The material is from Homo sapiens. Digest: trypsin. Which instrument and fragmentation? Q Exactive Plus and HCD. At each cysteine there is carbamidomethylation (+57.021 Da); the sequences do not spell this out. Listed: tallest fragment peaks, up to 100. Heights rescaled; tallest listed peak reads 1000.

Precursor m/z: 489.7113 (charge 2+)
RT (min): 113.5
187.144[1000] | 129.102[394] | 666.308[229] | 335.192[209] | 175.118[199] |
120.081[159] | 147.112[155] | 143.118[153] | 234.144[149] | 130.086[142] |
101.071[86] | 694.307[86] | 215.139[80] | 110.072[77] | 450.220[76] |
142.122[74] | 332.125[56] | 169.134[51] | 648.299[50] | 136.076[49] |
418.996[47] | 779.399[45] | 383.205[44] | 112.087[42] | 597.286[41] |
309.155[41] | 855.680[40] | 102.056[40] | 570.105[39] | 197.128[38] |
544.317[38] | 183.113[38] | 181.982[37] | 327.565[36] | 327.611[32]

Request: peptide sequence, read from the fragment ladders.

Precursor m/z 489.7113, charge 2+, neutral mass 977.408 Da.

Starting from water plus a proton (19.018), the y series reads from the C-terminus:
y1 147.112: +128.094 = K
y2 234.144: +87.032 = S
y3 335.192: +101.048 = T
y4 450.220: +115.028 = D
y5 597.286: +147.066 = F
Difference between MH+ and the last y ion: 381.13 = a stretch that the mass alone does not identify

Putting the steps together: (381.13 Da)FDTSK. This is not a full sequence.

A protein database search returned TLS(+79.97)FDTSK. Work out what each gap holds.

TLS(+79.97) weighs 381.130, for the gap of 381.13.
Its calculated mass is 977.411 Da, and the precursor gives 977.408.

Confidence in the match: high, 99%
Matched peaks: 120.08 = immonium F; 129.10 = y1-H2O; 130.09 = y1-NH3; 147.11 = y1; 187.14 = a2; 197.13 = b2-H2O; 215.14 = b2; 234.14 = y2; 335.19 = y3; 450.22 = y4; 597.29 = y5; 666.31 = y6-H3PO4